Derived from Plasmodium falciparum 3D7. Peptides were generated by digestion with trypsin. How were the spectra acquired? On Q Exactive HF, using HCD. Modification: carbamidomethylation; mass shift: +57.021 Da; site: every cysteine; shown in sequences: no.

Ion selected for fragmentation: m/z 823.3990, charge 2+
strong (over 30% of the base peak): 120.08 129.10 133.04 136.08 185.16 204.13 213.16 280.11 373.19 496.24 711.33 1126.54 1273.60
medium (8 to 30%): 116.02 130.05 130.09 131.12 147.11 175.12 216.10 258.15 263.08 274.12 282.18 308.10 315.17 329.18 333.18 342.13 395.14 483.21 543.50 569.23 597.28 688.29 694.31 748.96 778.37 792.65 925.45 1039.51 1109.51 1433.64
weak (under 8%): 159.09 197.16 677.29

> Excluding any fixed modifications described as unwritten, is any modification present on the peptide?
None to report.

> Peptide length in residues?
It has 14 residues.

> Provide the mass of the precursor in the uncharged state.
The calculation (m/z − 1.00728) × 2 returns 1644.783 Da.

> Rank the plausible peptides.
VLCFSNTLNTYEGK
Conf.: 99%
Could also be: none

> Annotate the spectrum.
120.08: imm(F), 133.04: imm(C(cam)), 185.16: a2, 280.11: int CF-CO, 213.16: b2, 373.19: b3, 1126.54: y10, 204.13: y2, 711.33: y6, 129.10: y1-H2O, 136.08: imm(Y), 496.24: y4, 1273.60: y11, 597.28: y5, 147.11: y1, 216.10: int NT, 315.17: y3-H2O, 308.10: int CF, 925.45: y8, 333.18: y3, 274.12: int LC, 130.09: y1-NH3, 1109.51: y10-NH3, 1039.51: y9, 1433.64: y12, 694.31: y6-NH3, 395.14: int CFS, 329.18: int NTL

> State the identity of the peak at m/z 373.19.
At m/z 373.19 the ion is b3, which denotes the first 3 residues (VLC), charge 1+.